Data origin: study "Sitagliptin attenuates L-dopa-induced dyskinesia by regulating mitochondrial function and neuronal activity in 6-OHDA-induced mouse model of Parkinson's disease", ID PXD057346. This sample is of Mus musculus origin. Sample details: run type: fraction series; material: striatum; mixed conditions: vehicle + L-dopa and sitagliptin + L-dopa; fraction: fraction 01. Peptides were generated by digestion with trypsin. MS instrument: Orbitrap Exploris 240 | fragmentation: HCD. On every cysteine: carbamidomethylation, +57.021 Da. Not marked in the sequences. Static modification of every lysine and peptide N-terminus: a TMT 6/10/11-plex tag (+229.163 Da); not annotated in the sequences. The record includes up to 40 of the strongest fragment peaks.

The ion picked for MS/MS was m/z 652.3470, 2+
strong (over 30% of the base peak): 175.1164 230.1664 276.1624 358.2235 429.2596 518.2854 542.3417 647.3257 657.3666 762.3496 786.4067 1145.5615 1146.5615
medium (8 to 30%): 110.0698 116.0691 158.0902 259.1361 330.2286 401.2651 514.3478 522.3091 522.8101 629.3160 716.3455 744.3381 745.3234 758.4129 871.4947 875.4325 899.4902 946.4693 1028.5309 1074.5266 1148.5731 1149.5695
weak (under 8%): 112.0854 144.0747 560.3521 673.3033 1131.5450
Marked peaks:
175.1164: y1 +R
276.1624: y2 +T
518.2854: y4 +LE
647.3257: y5 +E
762.3496: y6 +D
875.4325: y7 +L
429.2596: b2 +AQ
542.3417: b3 +L
657.3666: b4 +D
786.4067: b5 +E
899.4902: b6 +L
1028.5309: b7 +E
158.0902: y1-17
259.1361: y2-17
629.3160: y5-18
744.3381: y6-18
745.3234: y6-17
401.2651: a2
514.3478: a3
758.4129: a5
871.4947: a6
112.0854: imm R-17
230.1664: tag ion
Leading candidate: AQLDELETR (0.40); ALQDELETR (0.35); anything else (0.25)
Two adjacent residues could be the other way round.
Precursor neutral mass: 1302.679 Da